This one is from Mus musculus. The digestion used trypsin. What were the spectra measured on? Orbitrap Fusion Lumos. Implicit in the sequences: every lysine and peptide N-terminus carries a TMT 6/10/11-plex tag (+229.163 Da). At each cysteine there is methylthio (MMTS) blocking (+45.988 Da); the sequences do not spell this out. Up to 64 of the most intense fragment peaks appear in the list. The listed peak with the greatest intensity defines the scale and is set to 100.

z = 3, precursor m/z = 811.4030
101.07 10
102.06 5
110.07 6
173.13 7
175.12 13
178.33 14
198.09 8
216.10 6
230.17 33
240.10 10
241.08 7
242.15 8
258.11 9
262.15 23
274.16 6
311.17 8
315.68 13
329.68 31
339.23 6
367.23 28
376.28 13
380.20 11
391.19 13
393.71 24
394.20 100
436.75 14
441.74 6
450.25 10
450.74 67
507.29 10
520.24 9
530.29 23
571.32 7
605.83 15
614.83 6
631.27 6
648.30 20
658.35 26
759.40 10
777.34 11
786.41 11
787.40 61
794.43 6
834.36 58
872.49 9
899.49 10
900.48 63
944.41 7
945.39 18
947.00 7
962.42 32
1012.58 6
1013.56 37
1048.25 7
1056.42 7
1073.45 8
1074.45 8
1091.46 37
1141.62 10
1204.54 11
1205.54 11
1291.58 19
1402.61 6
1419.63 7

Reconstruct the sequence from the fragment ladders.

Precursor neutral mass is 2431.187 Da (m/z 811.4030, charge state 3+).

y ladder as read from the C-terminus, with water plus a proton (19.018) as the base:
y1 175.12: +156.10 = R
y2 262.15: +87.03 = S
y3 391.19: +129.04 = E
y4 520.24: +129.05 = E
y5 648.30: +128.06 = Q
y6 777.34: +129.04 = E
y7 834.36: +57.02 = G
y8 962.42: +128.06 = Q
y9 1091.46: +129.04 = E
y10 1204.54: +113.08 = L/I
y11 1291.58: +87.04 = S
y12 1419.63: +128.05 = Q
Whole peptide (MH+) minus the last y ion: 1012.56 = a stretch that the mass alone does not identify

b series, N-terminal end first, starting from the mass of a proton (1.007):
b1 367.23: +366.22 = H with the terminal +229.16
b2 530.29: +163.06 = Y
b3 658.35: +128.06 = Q
b4 787.40: +129.05 = a mass that would fit E
b5 900.48: +113.08 = L/I
b6 1013.56: +113.08 = L/I
b7 1141.62: +128.06 = Q

Together the steps give HYQ[gap 129.05]LLQSLEQGEQEESR, with each open stretch written as its mass. Any L could be I.

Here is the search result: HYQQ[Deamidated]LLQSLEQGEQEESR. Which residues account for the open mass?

The gap of 129.05 is Q[Deamidated], calculated 129.043.
The peptide's calculated mass is 2431.182 Da.

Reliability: 99%
Explained peaks:
101.07: Q immonium
102.06: E immonium
110.07: H immonium
175.12: y1
198.09: internal QS-H2O
216.10: internal QS
230.17: tag ion
242.15: internal LQ
258.11: internal QQ[Deamidated]
262.15: y2
329.68: b3^2
339.23: a1
367.23: b1
391.19: y3
394.20: b4^2
441.74: b5-H2O^2
450.74: b5^2
507.29: b6^2
520.24: y4
530.29: b2
571.32: b7^2
605.83: b8-H2O^2
614.83: b8^2
631.27: y5-NH3
648.30: y5
658.35: b3
759.40: a4
777.34: y6
787.40: b4
834.36: y7
872.49: a5
900.48: b5
944.41: y8-H2O
945.39: y8-NH3
962.42: y8
1013.56: b6
1073.45: y9-H2O
1074.45: y9-H2O M+1
1091.46: y9
1141.62: b7
1204.54: y10
1205.54: y10 M+1
1291.58: y11
1402.61: y12-NH3
1419.63: y12